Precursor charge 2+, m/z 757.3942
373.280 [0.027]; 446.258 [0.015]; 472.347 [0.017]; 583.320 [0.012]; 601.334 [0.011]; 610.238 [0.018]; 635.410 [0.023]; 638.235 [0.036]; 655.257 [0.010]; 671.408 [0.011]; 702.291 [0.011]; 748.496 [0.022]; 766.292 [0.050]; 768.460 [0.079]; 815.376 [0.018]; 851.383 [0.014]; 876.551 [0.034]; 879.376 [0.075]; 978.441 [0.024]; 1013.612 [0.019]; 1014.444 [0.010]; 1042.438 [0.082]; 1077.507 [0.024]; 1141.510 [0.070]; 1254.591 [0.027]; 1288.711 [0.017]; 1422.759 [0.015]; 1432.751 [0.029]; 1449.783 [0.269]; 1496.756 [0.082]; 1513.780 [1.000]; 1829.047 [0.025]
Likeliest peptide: [-17.0265]-QNM[+15.9949]QHQLYVILK
Posterior probability: 99%
Lower-ranked matches: none
PTMs: cyclisation to pyroglutamate on the N-terminus and oxidation on M3; Chemical formula: C68H108N18O19S; Calculated mass: 1512.7759 Da; Share of listed intensity explained: 74%; Source protein: Centrosomal protein of 55 kDa (Cep55, Q8BT07)
Fragment assignments:
y3 373.280
y4 472.347
a5 610.238
y5 635.410
b5 638.235
b6-CH4SO 702.291
y6 748.496
b6 766.292
b7-CH4SO 815.376
a7 851.383
y7 876.551
b7 879.376
b8-CH4SO 978.441
y8 1013.612
a8 1014.444
b8 1042.438
b9-CH4SO 1077.507
b9 1141.510
b10 1254.591
y10 1288.711
precursor 1513.780

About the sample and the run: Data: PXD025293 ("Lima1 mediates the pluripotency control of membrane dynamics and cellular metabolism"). The sample analysed here came from Mus musculus. Conditions of this sample: treatment: proximity-dependent biotinylation of Lima1 interactors; extract: anti-biotin antibody enrichment of biotinylated peptides. The sample was digested using trypsin. Data acquired on timsTOF Pro. Fragments with a clear isotope pattern were recalculated as singly charged ions.